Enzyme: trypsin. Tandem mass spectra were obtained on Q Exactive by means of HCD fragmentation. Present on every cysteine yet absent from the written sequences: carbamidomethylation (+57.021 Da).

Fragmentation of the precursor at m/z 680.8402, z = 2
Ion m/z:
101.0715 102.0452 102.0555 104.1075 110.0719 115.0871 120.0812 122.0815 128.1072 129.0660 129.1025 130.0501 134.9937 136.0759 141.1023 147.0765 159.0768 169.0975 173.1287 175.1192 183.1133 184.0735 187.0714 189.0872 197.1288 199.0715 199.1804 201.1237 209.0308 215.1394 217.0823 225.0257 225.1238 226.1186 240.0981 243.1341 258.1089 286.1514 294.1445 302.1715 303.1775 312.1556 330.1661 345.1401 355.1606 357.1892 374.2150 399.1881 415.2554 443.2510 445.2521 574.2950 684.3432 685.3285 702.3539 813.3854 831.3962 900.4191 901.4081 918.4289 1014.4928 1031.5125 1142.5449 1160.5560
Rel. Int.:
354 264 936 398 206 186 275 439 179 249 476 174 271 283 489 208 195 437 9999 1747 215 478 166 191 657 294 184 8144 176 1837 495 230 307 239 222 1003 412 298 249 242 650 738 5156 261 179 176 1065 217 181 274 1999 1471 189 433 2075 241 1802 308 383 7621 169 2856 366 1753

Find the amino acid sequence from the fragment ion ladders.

Precursor record: m/z 680.8402 | charge 2+ | neutral mass 1359.666 Da.

y ladder, starting at 19.018 for water plus a proton, read from the C-terminus:
y1 175.1192: +156.1014 = R
y2 303.1775: +128.0583 = Q
y3 374.2150: +71.0375 = A
y4 445.2521: +71.0371 = A
y5 574.2950: +129.0429 = E
y6 702.3539: +128.0589 = Q
y7 831.3962: +129.0423 = E
y8 918.4289: +87.0327 = S
y9 1031.5125: +113.0836 = L/I
y10 1160.5560: +129.0435 = E
Beyond the last y ion, up to the whole peptide (MH+): 200.12 = tentatively L/I + S, or T + V, order unknown

b ions read from the N-terminal end; the starting point is a proton (1.007):
b2 201.1237: +200.1164 = tentatively L/I + S, or T + V, order unknown
b3 330.1661: +129.0424 = E
b4 443.2510: +113.0849 = L/I

So far the sequence reads <200.1164>ELSEQEAAQR, with masses in place of the unread parts. Each L may be isoleucine.

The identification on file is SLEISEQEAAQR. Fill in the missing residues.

The gap of 200.1164 is SL, calculated 200.116.
Peptide mass: 1359.663 Da (calculated).

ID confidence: secure
What each peak is: 101.0715: immonium Q, 102.0555: immonium E, 173.1287: a2+, 175.1192: y1+, 183.1133: b2-H2O+, 189.0872: int SE-CO, 199.0715: int SE-H2O, 201.1237: b2+, 215.1394: int LE-CO, 217.0823: int SE, 225.1238: int LE-H2O, 240.0981: int EQ-H2O, 243.1341: int LE, 258.1089: int EQ, 286.1514: y2-NH3+, 302.1715: a3+, 303.1775: y2+, 312.1556: b3-H2O+, 330.1661: b3+, 345.1401: int SEQ, 357.1892: y3-NH3+, 374.2150: y3+, 415.2554: a4+, 443.2510: b4+, 445.2521: y4+, 574.2950: y5+, 684.3432: y6-H2O+, 685.3285: y6-NH3+, 702.3539: y6+, 813.3854: y7-H2O+, 831.3962: y7+, 900.4191: y8-H2O+, 901.4081: y8-NH3+, 918.4289: y8+, 1014.4928: y9-NH3+, 1031.5125: y9+, 1142.5449: y10-H2O+, 1160.5560: y10+